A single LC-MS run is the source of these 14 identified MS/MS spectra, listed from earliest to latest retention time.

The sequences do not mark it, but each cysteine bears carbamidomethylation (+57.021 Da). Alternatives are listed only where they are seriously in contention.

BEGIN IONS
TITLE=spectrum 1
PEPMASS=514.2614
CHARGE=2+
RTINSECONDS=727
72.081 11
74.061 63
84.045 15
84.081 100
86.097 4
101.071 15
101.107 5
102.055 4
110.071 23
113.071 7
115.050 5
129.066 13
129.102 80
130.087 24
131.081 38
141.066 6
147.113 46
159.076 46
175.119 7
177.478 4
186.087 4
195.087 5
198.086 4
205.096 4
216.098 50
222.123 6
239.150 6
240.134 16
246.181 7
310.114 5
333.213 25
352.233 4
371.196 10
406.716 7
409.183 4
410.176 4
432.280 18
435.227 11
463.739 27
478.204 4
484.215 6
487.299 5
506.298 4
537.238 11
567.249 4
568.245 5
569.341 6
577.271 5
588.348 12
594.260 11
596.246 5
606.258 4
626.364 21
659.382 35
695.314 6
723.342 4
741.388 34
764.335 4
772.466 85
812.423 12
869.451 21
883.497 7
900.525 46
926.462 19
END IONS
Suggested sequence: TGGADGHVSVK (firm)
Theoretical neutral mass: 1026.5094 Da
Mass error: -1.1 ppm
Explained intensity: 71%
Bonds covered: 10 of 10
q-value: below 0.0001
Order not shown by the fragments: none
Marked peaks: 72.081 -> V immonium; 74.061 -> a1; 84.081 -> K-NH3 immonium; 101.071 -> internal GA-CO; 101.107 -> K immonium; 110.071 -> H immonium; 115.050 -> internal GG; 129.066 -> internal GA; 129.102 -> y1-H2O; 130.087 -> y1-NH3; 131.081 -> a2; 141.066 -> b2-H2O; 147.113 -> y1; 159.076 -> b2; 186.087 -> internal GGA; 195.087 -> internal GH; 198.086 -> b3-H2O; 216.098 -> b3; 246.181 -> y2; 310.114 -> internal DGH; 333.213 -> y3; 371.196 -> y7++; 406.716 -> y8++; 409.183 -> internal DGHV; 432.280 -> y4; 435.227 -> y9++; 463.739 -> y10++; 568.245 -> a7; 569.341 -> y5; 596.246 -> b7; 626.364 -> y6; 695.314 -> b8; 741.388 -> y7; 764.335 -> b9-H2O; 812.423 -> y8; 869.451 -> y9; 926.462 -> y10

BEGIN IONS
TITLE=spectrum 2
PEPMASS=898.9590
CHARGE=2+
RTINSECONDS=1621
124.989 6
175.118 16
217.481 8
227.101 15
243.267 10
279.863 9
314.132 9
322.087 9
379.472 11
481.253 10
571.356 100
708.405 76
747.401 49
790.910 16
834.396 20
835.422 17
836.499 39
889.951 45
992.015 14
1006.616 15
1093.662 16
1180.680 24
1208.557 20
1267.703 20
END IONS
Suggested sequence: ESSPESSSGIKHPVTVR (firm)
Theoretical neutral mass: 1795.9064 Da
Mass error: -1.7 ppm
Explained intensity: 80%
Bonds covered: 10 of 16
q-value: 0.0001
Order not shown by the fragments: E1-S2, P4-E5, G9-I10, P13-V16
Marked peaks: 175.118 -> y1; 227.101 -> internal PE; 314.132 -> internal SPE; 571.356 -> y5; 708.405 -> y6; 747.401 -> y14++; 790.910 -> y15++; 836.499 -> y7; 889.951 -> precursor-H2O++; 1006.616 -> y9; 1093.662 -> y10; 1180.680 -> y11; 1208.557 -> b12-H2O; 1267.703 -> y12

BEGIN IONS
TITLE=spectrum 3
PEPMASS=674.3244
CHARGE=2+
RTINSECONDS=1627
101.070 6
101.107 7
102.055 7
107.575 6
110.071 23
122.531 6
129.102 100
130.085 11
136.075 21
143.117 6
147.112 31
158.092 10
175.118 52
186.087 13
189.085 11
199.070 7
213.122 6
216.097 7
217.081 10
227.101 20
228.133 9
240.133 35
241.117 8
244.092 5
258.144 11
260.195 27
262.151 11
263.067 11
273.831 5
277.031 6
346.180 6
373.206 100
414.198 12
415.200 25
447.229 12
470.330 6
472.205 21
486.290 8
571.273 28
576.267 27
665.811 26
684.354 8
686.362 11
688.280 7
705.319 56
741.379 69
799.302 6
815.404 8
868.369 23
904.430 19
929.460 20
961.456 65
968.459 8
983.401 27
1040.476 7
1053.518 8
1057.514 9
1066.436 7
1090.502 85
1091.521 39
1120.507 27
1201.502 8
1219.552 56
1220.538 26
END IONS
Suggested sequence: KEEGYGLVCHR (firm)
Theoretical neutral mass: 1346.6401 Da
Mass error: -4.4 ppm
Explained intensity: 41%
Bonds covered: 9 of 10
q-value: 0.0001
Order not shown by the fragments: C9-H10
Marked peaks: 101.107 -> a1; 102.055 -> E immonium; 110.071 -> H immonium; 136.075 -> Y immonium; 158.092 -> y1-NH3; 175.118 -> y1; 240.133 -> b2-H2O; 241.117 -> b2-NH3; 258.144 -> b2; 472.205 -> y3; 571.273 -> y4; 665.811 -> precursor-NH3++; 684.354 -> y5; 741.379 -> y6; 904.430 -> y7; 961.456 -> y8; 1090.502 -> y9; 1219.552 -> y10

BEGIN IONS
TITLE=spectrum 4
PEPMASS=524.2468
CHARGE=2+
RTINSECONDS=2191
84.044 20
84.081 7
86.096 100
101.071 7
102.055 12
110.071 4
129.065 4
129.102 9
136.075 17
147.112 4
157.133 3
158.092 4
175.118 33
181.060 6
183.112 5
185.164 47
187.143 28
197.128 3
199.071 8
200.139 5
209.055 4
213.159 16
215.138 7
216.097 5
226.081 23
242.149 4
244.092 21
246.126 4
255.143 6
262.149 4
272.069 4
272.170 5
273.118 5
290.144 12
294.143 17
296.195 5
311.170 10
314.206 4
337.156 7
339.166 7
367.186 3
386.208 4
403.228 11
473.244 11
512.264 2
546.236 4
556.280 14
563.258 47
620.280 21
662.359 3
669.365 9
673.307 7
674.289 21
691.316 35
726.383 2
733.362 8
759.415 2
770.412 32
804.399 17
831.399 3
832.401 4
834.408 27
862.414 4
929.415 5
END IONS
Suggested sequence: ENIQCIDR (firm)
Theoretical neutral mass: 1046.4815 Da
Mass error: -2.3 ppm
Explained intensity: 51%
Bonds covered: 6 of 7
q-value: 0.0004
Order not shown by the fragments: E1-N2
Marked peaks: 84.044 -> E-H2O immonium; 86.096 -> L/I immonium; 101.071 -> Q immonium; 102.055 -> a1; 158.092 -> y1-NH3; 175.118 -> y1; 216.097 -> a2; 226.081 -> b2-H2O; 242.149 -> internal IQ; 244.092 -> b2; 273.118 -> y2-NH3; 290.144 -> y2; 337.156 -> y5-H2O++; 339.166 -> b3-H2O; 403.228 -> y3; 546.236 -> y4-NH3; 563.258 -> y4; 673.307 -> y5-H2O; 674.289 -> y5-NH3; 691.316 -> y5; 804.399 -> y6

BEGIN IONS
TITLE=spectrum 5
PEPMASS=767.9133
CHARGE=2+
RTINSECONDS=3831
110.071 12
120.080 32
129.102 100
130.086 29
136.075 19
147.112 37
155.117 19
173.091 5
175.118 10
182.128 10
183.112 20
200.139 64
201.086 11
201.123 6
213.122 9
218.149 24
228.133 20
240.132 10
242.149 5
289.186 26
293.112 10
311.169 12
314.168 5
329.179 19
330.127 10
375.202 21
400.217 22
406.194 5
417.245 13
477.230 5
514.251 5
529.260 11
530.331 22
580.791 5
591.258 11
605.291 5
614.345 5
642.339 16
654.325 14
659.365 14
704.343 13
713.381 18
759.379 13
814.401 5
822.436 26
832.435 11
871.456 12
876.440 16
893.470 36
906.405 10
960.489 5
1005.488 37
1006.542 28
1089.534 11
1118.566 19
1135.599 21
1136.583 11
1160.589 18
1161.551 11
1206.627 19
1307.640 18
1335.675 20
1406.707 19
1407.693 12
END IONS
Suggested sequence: KAEAELAYELQAAK (good)
Theoretical neutral mass: 1533.8039 Da
Mass error: +5.3 ppm
Explained intensity: 71%
Bonds covered: 13 of 13
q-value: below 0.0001
Order not shown by the fragments: none
Marked peaks: 129.102 -> y1-H2O; 130.086 -> y1-NH3; 136.075 -> Y immonium; 147.112 -> y1; 173.091 -> internal AE-CO; 182.128 -> b2-H2O; 183.112 -> b2-NH3; 200.139 -> b2; 201.086 -> internal AE; 201.123 -> y2-NH3; 218.149 -> y2; 242.149 -> internal LQ; 289.186 -> y3; 293.112 -> internal YE; 311.169 -> b3-H2O; 314.168 -> internal AEL; 329.179 -> b3; 330.127 -> internal EAE; 400.217 -> b4; 406.194 -> internal YEL; 417.245 -> y4; 477.230 -> internal ELAY; 529.260 -> b5; 530.331 -> y5; 614.345 -> a6; 642.339 -> b6; 659.365 -> y6; 713.381 -> b7; 822.436 -> y7; 876.440 -> b8; 893.470 -> y8; 1005.488 -> b9; 1006.542 -> y9; 1118.566 -> b10; 1135.599 -> y10; 1206.627 -> y11; 1335.675 -> y12; 1406.707 -> y13

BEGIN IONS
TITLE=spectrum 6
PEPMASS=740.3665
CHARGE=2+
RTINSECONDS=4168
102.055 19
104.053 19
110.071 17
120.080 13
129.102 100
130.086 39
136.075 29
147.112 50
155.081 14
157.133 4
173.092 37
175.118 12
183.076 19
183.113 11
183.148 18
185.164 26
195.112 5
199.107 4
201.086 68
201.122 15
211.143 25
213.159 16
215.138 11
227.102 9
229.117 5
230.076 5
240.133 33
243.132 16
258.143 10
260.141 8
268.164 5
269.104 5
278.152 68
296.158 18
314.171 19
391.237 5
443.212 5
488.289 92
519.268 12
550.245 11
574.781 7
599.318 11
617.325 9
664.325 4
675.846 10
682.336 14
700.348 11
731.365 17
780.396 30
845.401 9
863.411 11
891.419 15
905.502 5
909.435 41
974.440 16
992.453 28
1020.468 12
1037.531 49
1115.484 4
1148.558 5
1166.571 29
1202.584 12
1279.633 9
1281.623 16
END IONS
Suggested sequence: EALEKEYEPLMK (good)
Theoretical neutral mass: 1478.7327 Da
Mass error: -9.6 ppm
Explained intensity: 84%
Bonds covered: 11 of 11
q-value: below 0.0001
Order not shown by the fragments: none
Marked peaks: 102.055 -> a1; 104.053 -> M immonium; 129.102 -> y1-H2O; 130.086 -> y1-NH3; 136.075 -> Y immonium; 147.112 -> y1; 173.092 -> a2; 183.076 -> b2-H2O; 183.148 -> internal PL-CO; 199.107 -> internal EP-CO; 201.086 -> b2; 211.143 -> internal PL; 215.138 -> internal LE-CO; 227.102 -> internal EP; 240.133 -> internal EK-H2O; 243.132 -> internal LE; 258.143 -> internal EK; 260.141 -> y2-H2O; 278.152 -> y2; 296.158 -> b3-H2O; 314.171 -> b3; 391.237 -> y3; 443.212 -> b4; 488.289 -> y4; 519.268 -> y8++; 550.245 -> internal EKEY; 574.781 -> y9-H2O++; 599.318 -> y5-H2O; 617.325 -> y5; 675.846 -> y11++; 682.336 -> b6-H2O; 700.348 -> b6; 731.365 -> precursor-H2O++; 780.396 -> y6; 845.401 -> b7-H2O; 863.411 -> b7; 891.419 -> y7-H2O; 909.435 -> y7; 974.440 -> b8-H2O; 992.453 -> b8; 1037.531 -> y8; 1148.558 -> y9-H2O; 1166.571 -> y9; 1202.584 -> b10

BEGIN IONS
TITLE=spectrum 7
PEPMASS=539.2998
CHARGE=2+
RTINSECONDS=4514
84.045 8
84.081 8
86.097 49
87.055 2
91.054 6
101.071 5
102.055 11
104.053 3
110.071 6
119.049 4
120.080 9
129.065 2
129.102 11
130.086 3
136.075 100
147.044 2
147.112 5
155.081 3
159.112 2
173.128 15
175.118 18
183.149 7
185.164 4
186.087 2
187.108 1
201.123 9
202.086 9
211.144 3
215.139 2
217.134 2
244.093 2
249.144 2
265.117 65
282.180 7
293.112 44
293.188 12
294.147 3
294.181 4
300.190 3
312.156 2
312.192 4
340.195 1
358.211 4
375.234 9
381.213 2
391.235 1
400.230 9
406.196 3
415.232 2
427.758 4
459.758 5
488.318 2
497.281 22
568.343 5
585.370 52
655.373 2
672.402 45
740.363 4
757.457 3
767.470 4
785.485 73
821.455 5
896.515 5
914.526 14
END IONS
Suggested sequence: YELSPITVR (firm)
Theoretical neutral mass: 1076.5866 Da
Mass error: -1.4 ppm
Explained intensity: 77%
Bonds covered: 7 of 8
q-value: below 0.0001
Order not shown by the fragments: T7-V8
Marked peaks: 84.045 -> E-H2O immonium; 86.097 -> L/I immonium; 102.055 -> E immonium; 136.075 -> Y immonium; 173.128 -> internal LS-CO; 175.118 -> y1; 183.149 -> internal PI-CO; 201.123 -> internal LS; 211.144 -> internal PI; 215.139 -> internal IT; 265.117 -> a2; 293.112 -> b2; 293.188 -> y5++; 294.181 -> internal PIT-H2O; 312.192 -> internal PIT; 358.211 -> y3-NH3; 375.234 -> y3; 406.196 -> b3; 488.318 -> y4; 568.343 -> y5-NH3; 585.370 -> y5; 655.373 -> y6-NH3; 672.402 -> y6; 767.470 -> y7-H2O; 785.485 -> y7; 896.515 -> y8-H2O; 914.526 -> y8
Further peaks fit a co-eluting peptide: VSLVYGQMNEPPGAR (3+, m/z 539.94): 187.108 -> b2; 300.190 -> b3; 400.230 -> y4; 497.281 -> y5; 740.363 -> y7

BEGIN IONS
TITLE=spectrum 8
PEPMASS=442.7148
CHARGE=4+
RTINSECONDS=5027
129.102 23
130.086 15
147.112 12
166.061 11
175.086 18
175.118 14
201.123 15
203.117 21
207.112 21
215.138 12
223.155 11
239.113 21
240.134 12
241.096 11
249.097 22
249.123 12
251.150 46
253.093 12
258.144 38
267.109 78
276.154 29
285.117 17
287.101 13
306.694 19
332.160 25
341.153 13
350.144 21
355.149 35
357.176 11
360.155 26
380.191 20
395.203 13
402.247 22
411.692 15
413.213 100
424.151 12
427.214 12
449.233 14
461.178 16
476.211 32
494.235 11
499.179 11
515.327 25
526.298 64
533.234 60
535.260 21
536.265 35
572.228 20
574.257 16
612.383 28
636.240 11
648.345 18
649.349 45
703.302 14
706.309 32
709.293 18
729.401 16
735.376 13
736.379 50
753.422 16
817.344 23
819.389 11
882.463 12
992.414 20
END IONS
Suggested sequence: M(+15.99)FEPDHLENILHEK (firm)
Theoretical neutral mass: 1766.8298 Da
Mass error: +0.2 ppm
Explained intensity: 33%
Bonds covered: 7 of 13
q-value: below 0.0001
Order not shown by the fragments: M1-E3, P4-L7, N9-I10
Marked peaks: 129.102 -> y1-H2O; 130.086 -> y1-NH3; 147.112 -> y1; 207.112 -> y3++; 258.144 -> y2-H2O; 276.154 -> y2; 350.144 -> internal PDH; 357.176 -> internal LEN; 360.155 -> b3-CH4SO; 380.191 -> internal HLE; 395.203 -> y3-H2O; 413.213 -> y3; 424.151 -> b3; 494.235 -> internal HLEN; 526.298 -> y4; 706.309 -> internal PDHLEN; 709.293 -> b6-CH4SO; 753.422 -> y6; 882.463 -> y7

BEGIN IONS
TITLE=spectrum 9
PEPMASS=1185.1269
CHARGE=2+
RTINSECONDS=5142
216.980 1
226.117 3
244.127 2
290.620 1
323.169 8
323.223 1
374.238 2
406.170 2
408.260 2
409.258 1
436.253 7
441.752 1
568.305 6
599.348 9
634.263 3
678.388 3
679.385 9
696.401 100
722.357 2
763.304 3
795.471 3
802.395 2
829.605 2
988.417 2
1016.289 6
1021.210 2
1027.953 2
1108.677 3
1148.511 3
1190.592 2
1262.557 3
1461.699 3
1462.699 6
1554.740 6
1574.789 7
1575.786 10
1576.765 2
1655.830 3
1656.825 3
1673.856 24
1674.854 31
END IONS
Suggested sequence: STDKSDEKDAALTVLVPPQINK (good)
Theoretical neutral mass: 2368.2486 Da
Mass error: -3.9 ppm
Explained intensity: 82%
Bonds covered: 9 of 21
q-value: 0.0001
Order not shown by the fragments: S1-D6, K8-A11, T13-V14, P18-Q19, I20-K22
Marked peaks: 226.117 -> internal PQ; 244.127 -> y2-NH3; 323.169 -> internal PPQ; 374.238 -> y3; 436.253 -> internal PPQI; 599.348 -> y5; 634.263 -> b6; 679.385 -> y6-NH3; 696.401 -> y6; 722.357 -> b14-H2O++; 763.304 -> b7; 795.471 -> y7; 988.417 -> b9-H2O; 1108.677 -> y10; 1148.511 -> b11; 1461.699 -> b14; 1574.789 -> b15; 1575.786 -> b15 isotope; 1655.830 -> b16-H2O; 1656.825 -> b16-NH3; 1673.856 -> b16; 1674.854 -> b16 isotope

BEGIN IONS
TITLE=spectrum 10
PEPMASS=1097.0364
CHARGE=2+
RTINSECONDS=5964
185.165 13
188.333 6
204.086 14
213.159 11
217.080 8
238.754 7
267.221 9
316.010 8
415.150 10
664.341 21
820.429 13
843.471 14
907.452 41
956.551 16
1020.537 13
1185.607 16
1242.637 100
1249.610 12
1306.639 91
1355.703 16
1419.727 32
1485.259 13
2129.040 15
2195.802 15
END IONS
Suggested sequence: VIESTDELGNDLSGVM(+15.99)TLQR (good)
Theoretical neutral mass: 2192.0631 Da
Mass error: -2.2 ppm
Explained intensity: 75%
Bonds covered: 8 of 19
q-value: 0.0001
Order not shown by the fragments: V1-I2, E3-E7, N10-D11, G14-V15, M16-R20
Marked peaks: 185.165 -> a2; 213.159 -> b2; 217.080 -> internal ES; 664.341 -> y5; 820.429 -> y7; 907.452 -> y8; 956.551 -> y9-CH4SO; 1020.537 -> y9; 1185.607 -> y11-CH4SO; 1242.637 -> y12-CH4SO; 1249.610 -> y11; 1306.639 -> y12; 1419.727 -> y13

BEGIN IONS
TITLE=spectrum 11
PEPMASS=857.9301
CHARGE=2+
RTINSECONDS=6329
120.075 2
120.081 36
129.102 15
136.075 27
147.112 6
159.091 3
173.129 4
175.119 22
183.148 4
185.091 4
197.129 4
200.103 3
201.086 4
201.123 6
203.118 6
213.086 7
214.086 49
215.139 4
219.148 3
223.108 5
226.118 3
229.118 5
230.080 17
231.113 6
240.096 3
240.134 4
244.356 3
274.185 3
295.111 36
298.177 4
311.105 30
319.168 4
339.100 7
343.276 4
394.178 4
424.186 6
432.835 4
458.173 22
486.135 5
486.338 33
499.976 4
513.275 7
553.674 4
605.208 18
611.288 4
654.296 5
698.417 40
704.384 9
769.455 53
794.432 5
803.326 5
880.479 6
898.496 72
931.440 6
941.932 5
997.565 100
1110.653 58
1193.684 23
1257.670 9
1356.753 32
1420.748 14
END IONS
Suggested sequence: FM(+15.99)YM(+15.99)IVEAPDIVVR (firm)
Theoretical neutral mass: 1713.8470 Da
Mass error: -0.8 ppm
Explained intensity: 75%
Bonds covered: 10 of 13
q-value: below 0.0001
Order not shown by the fragments: F1-M2, P9-D10, I11-V12
Marked peaks: 120.081 -> F immonium; 136.075 -> Y immonium; 175.119 -> y1; 185.091 -> internal PD-CO; 201.086 -> internal EA; 201.123 -> internal VE-CO; 213.086 -> internal PD; 229.118 -> internal VE; 231.113 -> b2-CH4SO; 274.185 -> y2; 295.111 -> b2; 311.105 -> internal M(+15.99)Y; 394.178 -> b3-CH4SO; 424.186 -> internal YM(+15.99)I; 458.173 -> b3; 486.338 -> y4; 605.208 -> b4; 654.296 -> b5-CH4SO; 698.417 -> y6; 769.455 -> y7; 880.479 -> y8-H2O; 898.496 -> y8; 997.565 -> y9; 1110.653 -> y10; 1193.684 -> y11-CH4SO; 1356.753 -> y12-CH4SO; 1420.748 -> y12

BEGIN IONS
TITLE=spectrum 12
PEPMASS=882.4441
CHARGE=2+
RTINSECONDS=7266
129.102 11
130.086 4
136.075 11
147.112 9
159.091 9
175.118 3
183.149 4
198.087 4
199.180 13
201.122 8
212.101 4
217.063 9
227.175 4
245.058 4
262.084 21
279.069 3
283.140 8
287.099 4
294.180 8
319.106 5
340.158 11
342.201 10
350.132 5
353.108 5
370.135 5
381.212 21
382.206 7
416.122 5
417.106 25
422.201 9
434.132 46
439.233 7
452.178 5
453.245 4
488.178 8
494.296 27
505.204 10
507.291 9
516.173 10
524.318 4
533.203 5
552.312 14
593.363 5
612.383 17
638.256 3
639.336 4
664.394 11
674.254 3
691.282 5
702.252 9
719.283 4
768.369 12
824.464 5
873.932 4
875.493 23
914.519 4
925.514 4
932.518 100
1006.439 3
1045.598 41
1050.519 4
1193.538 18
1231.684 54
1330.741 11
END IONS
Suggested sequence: M(+15.99)NGDVWLGPNAVLSFK (firm)
Theoretical neutral mass: 1762.8712 Da
Mass error: +1.4 ppm
Explained intensity: 75%
Bonds covered: 13 of 15
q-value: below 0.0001
Order not shown by the fragments: M1-N2, P9-N10
Marked peaks: 129.102 -> y1-H2O; 130.086 -> y1-NH3; 147.112 -> y1; 159.091 -> W immonium; 198.087 -> b2-CH4SO; 201.122 -> internal LS; 212.101 -> internal PN; 245.058 -> b2-NH3; 262.084 -> b2; 283.140 -> internal PNA; 287.099 -> internal NGD; 294.180 -> y2; 319.106 -> b3; 340.158 -> internal GPNA; 370.135 -> b4-CH4SO; 381.212 -> y3; 382.206 -> internal LGPN; 416.122 -> b4-H2O; 417.106 -> b4-NH3; 434.132 -> b4; 494.296 -> y4; 505.204 -> a5; 516.173 -> b5-NH3; 533.203 -> b5; 593.363 -> y5; 664.394 -> y6; 691.282 -> a6; 702.252 -> b6-NH3; 719.283 -> b6; 768.369 -> b7-CH4SO; 873.932 -> precursor-NH3++; 875.493 -> y8; 914.519 -> y9-H2O; 932.518 -> y9; 1045.598 -> y10; 1231.684 -> y11; 1330.741 -> y12

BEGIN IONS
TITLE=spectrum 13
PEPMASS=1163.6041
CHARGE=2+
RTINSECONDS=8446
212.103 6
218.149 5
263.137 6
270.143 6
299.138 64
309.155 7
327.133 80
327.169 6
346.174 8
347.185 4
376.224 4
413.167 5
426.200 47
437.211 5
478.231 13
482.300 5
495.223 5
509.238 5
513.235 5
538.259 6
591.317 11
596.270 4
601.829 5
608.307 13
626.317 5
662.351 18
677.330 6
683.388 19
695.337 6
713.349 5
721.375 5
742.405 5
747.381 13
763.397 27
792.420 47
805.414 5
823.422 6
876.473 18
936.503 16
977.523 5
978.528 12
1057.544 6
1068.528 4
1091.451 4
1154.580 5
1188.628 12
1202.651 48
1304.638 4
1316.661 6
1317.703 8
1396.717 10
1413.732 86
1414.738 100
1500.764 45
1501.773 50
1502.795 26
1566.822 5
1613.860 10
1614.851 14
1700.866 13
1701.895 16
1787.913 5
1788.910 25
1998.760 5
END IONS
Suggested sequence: YYVLSSLSPNPQTLTALMEAK (firm)
Theoretical neutral mass: 2325.1926 Da
Mass error: +0.4 ppm
Explained intensity: 71%
Bonds covered: 15 of 20
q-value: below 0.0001
Order not shown by the fragments: P9-N10, P11-Q12, M18-E19, A20-K21
Marked peaks: 212.103 -> internal PN; 218.149 -> y2; 263.137 -> internal YV; 299.138 -> a2; 309.155 -> internal PNP; 327.133 -> b2; 376.224 -> internal YVL; 426.200 -> b3; 437.211 -> internal PNPQ; 478.231 -> y4; 538.259 -> internal PNPQT; 591.317 -> y5; 601.829 -> y11++; 608.307 -> b5-H2O; 626.317 -> b5; 662.351 -> y6; 695.337 -> b6-H2O; 713.349 -> b6; 763.397 -> y7; 876.473 -> y8; 977.523 -> y9; 1154.580 -> precursor-H2O++; 1202.651 -> y11; 1396.717 -> y13-NH3; 1413.732 -> y13; 1414.738 -> y13 isotope; 1500.764 -> y14; 1501.773 -> y14 isotope; 1613.860 -> y15; 1614.851 -> y15 isotope; 1700.866 -> y16; 1787.913 -> y17

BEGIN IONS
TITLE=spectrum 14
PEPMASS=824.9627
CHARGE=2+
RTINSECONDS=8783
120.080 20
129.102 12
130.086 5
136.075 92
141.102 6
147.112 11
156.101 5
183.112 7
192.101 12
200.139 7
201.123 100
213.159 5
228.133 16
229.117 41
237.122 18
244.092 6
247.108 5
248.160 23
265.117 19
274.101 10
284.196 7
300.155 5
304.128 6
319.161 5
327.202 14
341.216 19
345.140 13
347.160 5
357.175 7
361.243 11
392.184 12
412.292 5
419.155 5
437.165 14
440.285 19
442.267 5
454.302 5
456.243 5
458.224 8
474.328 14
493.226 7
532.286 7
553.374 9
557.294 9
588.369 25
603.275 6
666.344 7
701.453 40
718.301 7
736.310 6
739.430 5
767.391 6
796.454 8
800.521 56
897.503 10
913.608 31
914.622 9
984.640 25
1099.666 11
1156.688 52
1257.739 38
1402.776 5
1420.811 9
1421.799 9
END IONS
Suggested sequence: DIYTGDAIVLNLITK (firm)
Theoretical neutral mass: 1647.9083 Da
Mass error: +1.5 ppm
Explained intensity: 83%
Bonds covered: 13 of 14
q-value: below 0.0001
Order not shown by the fragments: D1-I2
Marked peaks: 129.102 -> y1-H2O; 130.086 -> y1-NH3; 136.075 -> Y immonium; 147.112 -> y1; 200.139 -> internal LN-CO; 201.123 -> a2; 213.159 -> internal IV; 228.133 -> internal LN; 229.117 -> b2; 237.122 -> internal YT-CO; 244.092 -> internal GDA; 247.108 -> internal YT-H2O; 248.160 -> y2; 265.117 -> internal YT; 274.101 -> internal TGD; 284.196 -> internal AIV; 300.155 -> internal DAI; 327.202 -> internal VLN; 341.216 -> internal LNL; 345.140 -> internal TGDA; 357.175 -> internal GDAI; 361.243 -> y3; 392.184 -> b3; 437.165 -> internal YTGD; 440.285 -> internal IVLN; 442.267 -> internal NLIT; 454.302 -> internal LNLI; 474.328 -> y4; 493.226 -> b4; 588.369 -> y5; 701.453 -> y6; 718.301 -> b7-H2O; 736.310 -> b7; 800.521 -> y7; 913.608 -> y8; 984.640 -> y9; 1099.666 -> y10; 1156.688 -> y11; 1257.739 -> y12; 1402.776 -> y13-H2O; 1420.811 -> y13

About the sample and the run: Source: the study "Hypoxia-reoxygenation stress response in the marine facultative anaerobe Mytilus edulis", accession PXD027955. Sample organism: Mytilus edulis. Experimental condition: material: digestive gland mitochondria; extract: phosphoprotein enrichment; treatment: hypoxia-reoxygenation (10 min anoxia, 15 min reoxygenation). Enzymatic digestion was performed using trypsin. Instrument = Q Exactive.